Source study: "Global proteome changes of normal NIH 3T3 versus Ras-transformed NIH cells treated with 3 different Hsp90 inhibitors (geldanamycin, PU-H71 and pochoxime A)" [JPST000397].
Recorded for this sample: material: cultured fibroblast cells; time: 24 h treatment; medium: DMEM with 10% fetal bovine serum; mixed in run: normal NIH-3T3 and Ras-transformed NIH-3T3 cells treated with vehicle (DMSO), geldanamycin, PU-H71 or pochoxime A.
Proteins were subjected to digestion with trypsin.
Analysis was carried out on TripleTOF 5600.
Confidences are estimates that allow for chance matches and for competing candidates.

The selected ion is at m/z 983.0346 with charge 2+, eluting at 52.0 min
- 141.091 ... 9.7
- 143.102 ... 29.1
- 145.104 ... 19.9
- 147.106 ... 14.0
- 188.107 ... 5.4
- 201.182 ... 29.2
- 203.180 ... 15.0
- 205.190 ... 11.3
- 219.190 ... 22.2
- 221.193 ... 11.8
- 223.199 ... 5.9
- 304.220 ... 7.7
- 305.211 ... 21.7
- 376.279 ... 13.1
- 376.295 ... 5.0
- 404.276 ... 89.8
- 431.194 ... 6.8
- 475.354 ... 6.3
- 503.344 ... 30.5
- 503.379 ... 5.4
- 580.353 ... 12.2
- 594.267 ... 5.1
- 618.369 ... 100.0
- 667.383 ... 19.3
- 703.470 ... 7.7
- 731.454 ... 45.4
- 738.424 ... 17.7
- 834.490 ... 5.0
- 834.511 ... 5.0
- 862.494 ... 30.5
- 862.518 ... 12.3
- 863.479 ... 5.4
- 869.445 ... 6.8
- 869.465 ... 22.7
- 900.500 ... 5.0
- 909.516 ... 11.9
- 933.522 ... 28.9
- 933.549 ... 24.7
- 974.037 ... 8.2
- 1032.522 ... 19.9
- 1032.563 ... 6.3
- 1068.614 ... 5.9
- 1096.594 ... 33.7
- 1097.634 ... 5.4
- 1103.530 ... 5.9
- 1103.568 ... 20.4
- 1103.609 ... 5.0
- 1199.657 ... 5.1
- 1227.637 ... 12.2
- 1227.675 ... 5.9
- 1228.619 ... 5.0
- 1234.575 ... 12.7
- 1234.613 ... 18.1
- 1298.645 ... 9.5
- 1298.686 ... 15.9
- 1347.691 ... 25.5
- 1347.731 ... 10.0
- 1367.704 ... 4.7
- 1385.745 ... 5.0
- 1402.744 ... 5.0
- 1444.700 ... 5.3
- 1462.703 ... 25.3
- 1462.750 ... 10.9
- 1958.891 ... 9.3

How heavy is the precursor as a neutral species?
Computed: 1964.055 Da. Method: (m/z − 1.00728) × 2.

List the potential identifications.
[iTRAQ8plex]-VVDLMAYMASK[iTRAQ8plex]E - 0.99

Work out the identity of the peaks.
y2 +K[iTRAQ8plex]E at 580.353; y3 +S at 667.383; y4 +A at 738.424; y5 +M at 869.465; y6 +Y at 1032.522; y7 +A at 1103.568; y8 +M at 1234.613; y9 +L at 1347.691; y10 +D at 1462.703; b1 +[iTRAQ8plex]-V at 404.276; b2 +V at 503.344; b3 +D at 618.369; b4 +L at 731.454; b5 +M at 862.494; b6 +A at 933.549; b7 +Y at 1096.594; b8 +M at 1227.637; b9 +A at 1298.686; b11^2 +SK[iTRAQ8plex] at 909.516; y10-18 at 1444.700; b10-18 at 1367.704; b11-18^2 at 900.500; a1 at 376.279; a2 at 475.354; parent-18^2 at 974.037; internal DLMA at 431.194; tag ion at 305.211

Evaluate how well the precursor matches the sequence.
The calculated m/z comes out at 983.0359, for an error of -1.3 ppm.

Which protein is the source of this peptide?
Glyceraldehyde-3-phosphate dehydrogenase (Gapdh, P16858), residues 322 to 333; number of other genes with the same peptide: 3.